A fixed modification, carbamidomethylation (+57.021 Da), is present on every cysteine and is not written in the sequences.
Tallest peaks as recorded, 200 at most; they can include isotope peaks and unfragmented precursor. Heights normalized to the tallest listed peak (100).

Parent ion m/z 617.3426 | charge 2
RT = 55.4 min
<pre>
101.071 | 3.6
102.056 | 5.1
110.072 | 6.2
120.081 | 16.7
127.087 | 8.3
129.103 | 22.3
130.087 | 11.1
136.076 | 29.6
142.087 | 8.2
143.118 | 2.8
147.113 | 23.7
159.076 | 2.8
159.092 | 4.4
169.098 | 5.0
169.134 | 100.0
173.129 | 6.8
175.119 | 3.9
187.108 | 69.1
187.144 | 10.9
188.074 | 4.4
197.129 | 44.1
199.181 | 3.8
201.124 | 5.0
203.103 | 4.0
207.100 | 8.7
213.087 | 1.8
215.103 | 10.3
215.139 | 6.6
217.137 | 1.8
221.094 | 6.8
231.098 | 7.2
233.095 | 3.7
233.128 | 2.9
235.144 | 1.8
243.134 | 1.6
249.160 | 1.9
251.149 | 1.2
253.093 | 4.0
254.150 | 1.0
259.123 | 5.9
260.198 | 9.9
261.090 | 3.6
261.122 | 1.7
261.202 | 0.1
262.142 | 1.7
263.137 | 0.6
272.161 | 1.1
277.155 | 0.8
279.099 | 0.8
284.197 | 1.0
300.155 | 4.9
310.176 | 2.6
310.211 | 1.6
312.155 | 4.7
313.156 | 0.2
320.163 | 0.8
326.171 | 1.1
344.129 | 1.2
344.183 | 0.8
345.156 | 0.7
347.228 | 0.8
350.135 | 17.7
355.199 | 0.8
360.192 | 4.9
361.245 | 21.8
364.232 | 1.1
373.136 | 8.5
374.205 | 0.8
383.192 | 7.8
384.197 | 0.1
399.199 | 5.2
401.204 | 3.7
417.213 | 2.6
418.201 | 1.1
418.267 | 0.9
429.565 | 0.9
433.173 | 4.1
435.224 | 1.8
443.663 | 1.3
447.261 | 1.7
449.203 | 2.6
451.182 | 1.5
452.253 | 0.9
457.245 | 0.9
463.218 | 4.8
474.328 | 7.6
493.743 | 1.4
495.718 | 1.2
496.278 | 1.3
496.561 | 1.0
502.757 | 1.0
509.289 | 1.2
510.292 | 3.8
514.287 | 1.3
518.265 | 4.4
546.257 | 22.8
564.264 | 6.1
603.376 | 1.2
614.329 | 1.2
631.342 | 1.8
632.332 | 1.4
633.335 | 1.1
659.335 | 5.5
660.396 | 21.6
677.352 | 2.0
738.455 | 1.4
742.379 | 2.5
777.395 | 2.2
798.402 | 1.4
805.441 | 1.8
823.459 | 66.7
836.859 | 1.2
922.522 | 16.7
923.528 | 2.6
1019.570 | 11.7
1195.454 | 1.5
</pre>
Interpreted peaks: 102.06 is immonium E, 129.10 is y1-H2O, 130.09 is y1-NH3, 136.08 is immonium Y, 147.11 is y1, 187.11 is a2, 215.10 is b2, 260.20 is y2, 261.20 is y2 M+1, 300.16 is GEI internal, 312.16 is b3, 313.16 is b3 M+1, 320.16 is VYG internal, 326.17 is EIT-H2O internal, 344.18 is EIT internal, 350.14 is YGE internal, 360.19 is PVY internal, 361.25 is y3, 401.20 is GEIT internal, 417.21 is PVYG internal, 449.20 is VYGE internal, 463.22 is YGEI internal, 474.33 is y4, 510.29 is y9 2+, 546.26 is PVYGE internal, 603.38 is y5, 660.40 is y6, 805.44 is y7-H2O, 823.46 is y7, 922.52 is y8, 923.53 is y8 M+1, 1019.57 is y9
Proposed peptide: DVPVYGEITLK
Confidence: secure, 99%
Modifications: none
Calculated mass: 1232.6653 Da
Precursor mass error: +4.4 ppm
Matched intensity: 51%
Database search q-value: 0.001
Protein match: Major surface protein (HMPREF9195_00983, A0AA87NTL4)
Protein positions: 80-90
Termini: one end was not made by the enzyme

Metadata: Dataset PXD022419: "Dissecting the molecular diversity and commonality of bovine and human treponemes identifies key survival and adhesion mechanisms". The sample: material: cell pellet. Protein cleavage by trypsin. The data come from Q Exactive.